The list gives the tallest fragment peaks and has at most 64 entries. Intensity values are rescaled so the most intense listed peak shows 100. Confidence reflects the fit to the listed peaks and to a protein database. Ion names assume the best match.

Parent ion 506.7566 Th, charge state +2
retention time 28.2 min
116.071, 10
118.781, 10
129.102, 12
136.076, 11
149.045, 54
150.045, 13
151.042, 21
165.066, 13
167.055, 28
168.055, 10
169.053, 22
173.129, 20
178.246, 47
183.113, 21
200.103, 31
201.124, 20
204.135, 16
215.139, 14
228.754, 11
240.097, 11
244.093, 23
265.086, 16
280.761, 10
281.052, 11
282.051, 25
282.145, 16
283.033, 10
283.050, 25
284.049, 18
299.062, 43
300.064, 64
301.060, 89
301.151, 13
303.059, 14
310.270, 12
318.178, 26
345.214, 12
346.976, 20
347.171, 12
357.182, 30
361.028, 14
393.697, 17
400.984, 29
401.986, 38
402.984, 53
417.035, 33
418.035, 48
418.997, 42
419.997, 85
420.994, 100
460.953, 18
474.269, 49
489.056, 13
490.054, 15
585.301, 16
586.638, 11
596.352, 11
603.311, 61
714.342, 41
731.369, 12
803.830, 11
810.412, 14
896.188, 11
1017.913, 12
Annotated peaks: 204.135 (y2+ +GK), 318.178 (y3+ +N), 474.269 (y5+ +GV), 603.311 (y6+ +E), 731.369 (y7+ +Q), 282.145 (b3+ +(-17.03)-QVA), 129.102 (y1-H2O+), 301.151 (y3-NH3+), 585.301 (y6-H2O+), 714.342 (y7-NH3+), 357.182 (y7-H2O++), 183.113 (a2+)
Peptide matches: {"(-17.03)-QVAQEGVNGK": 0.99}
Mods: cyclisation to pyroglutamate on the N-terminus; Elemental formula: C42H69N13O16; Theoretical neutral mass: 1011.4985 Da; Bonds covered: 5 of 9

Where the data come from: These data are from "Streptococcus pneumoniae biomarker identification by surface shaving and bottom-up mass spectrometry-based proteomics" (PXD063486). Species of origin: Streptococcus pneumoniae. The sample: strain: CCUG 17113; material: intact cells (surface-shaved peptides); medium: Columbia agar with 5% horse blood; time: 18 h (stationary phase); extract: trypsin surface shaving; method: Orbitrap Fusion Lumos, DDA. The digest was prepared with trypsin.